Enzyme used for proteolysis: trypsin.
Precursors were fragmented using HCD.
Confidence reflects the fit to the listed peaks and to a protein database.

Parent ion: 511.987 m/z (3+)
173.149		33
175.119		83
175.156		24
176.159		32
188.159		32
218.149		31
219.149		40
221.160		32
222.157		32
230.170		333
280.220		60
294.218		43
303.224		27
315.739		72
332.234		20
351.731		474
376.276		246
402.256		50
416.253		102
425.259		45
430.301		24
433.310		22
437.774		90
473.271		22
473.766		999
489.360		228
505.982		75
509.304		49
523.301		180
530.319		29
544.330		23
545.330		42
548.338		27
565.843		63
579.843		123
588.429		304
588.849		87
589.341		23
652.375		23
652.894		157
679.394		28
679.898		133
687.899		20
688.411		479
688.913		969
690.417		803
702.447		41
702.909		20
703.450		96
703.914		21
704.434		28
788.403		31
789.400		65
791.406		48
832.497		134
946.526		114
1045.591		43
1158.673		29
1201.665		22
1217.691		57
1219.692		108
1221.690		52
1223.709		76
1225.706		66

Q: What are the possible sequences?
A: [TMT6plex]-K[TMT6plex]DEDVLK[TMT6plex], probability 0.99

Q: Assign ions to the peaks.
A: 376.276 y_1; 489.360 y_2; 588.429 y_3; 703.450 y_4; 832.497 y_5; 294.218 b_1 2+; 351.731 b_2 2+; 416.253 b_3 2+; 946.526 b_4; 473.766 b_4 2+; 1045.591 b_5; 523.301 b_5 2+; 1158.673 b_6; 579.843 b_6 2+; 505.982 prec-H2O 3+; 230.170 whole tag

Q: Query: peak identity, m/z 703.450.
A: The m/z 703.450 peak is y_4, meaning the last 4 residues (DVLK), charge 1+.

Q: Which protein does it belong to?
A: ATP-dependent RNA helicase DDX39A (Ddx39a, Q8VDW0, Mus musculus), residues 155 to 161.

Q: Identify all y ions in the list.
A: y1, y2, y3, y4 and y5.

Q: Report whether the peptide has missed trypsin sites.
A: 1 altogether: after K1.